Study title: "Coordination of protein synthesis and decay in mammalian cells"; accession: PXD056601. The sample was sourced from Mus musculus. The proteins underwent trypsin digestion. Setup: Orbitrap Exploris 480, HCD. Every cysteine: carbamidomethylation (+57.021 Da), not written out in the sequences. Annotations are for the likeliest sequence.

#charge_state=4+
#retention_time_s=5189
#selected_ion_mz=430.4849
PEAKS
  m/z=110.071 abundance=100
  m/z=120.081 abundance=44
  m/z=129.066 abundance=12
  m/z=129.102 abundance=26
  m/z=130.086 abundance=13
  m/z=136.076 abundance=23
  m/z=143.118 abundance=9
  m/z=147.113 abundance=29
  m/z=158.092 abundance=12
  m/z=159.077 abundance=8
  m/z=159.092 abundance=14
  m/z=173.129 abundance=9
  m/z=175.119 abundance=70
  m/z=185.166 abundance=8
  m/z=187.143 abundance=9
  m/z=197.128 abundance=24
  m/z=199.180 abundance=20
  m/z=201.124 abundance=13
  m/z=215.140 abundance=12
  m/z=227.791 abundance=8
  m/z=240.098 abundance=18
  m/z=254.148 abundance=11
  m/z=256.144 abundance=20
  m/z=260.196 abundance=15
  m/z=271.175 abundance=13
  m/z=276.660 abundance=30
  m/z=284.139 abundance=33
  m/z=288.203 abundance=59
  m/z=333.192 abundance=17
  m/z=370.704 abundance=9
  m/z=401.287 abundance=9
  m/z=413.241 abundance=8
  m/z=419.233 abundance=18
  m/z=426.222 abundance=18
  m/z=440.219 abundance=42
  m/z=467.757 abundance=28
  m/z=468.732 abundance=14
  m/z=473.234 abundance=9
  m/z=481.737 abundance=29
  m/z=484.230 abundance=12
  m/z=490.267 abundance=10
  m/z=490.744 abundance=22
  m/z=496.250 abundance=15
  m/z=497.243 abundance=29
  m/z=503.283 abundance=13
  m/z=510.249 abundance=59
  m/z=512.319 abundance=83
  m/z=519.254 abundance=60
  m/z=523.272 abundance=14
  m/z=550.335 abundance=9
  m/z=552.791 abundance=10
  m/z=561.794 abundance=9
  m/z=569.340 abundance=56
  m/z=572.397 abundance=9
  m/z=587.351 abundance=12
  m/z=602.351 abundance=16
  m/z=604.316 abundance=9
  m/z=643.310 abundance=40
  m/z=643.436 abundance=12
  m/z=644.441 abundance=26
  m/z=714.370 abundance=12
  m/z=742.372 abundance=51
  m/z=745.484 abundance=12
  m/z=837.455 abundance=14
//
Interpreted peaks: y1+ at 175.119, y2+ at 288.203, y3+ at 401.287, y4+ at 512.319, y5+ at 569.340, b5+ at 643.310, b6+ at 742.372, b7++ at 440.219, b8++ at 490.744, b9++ at 519.254, y1-NH3+ at 158.092, y2-NH3+ at 271.175, y5-NH3++ at 276.660, b4-H2O+ at 496.250, b8-H2O++ at 481.737, b9-H2O++ at 510.249, int(TG) at 159.077, immonium H at 110.071
ID: LRDEEVHTGLGE[-18.0106]LLR - favoured; alternatively LRDEEVHT[-18.0106]GLGELLR - outside chance
Protein: Serpin H1 (Serpinh1, P19324) | Organism: Mus musculus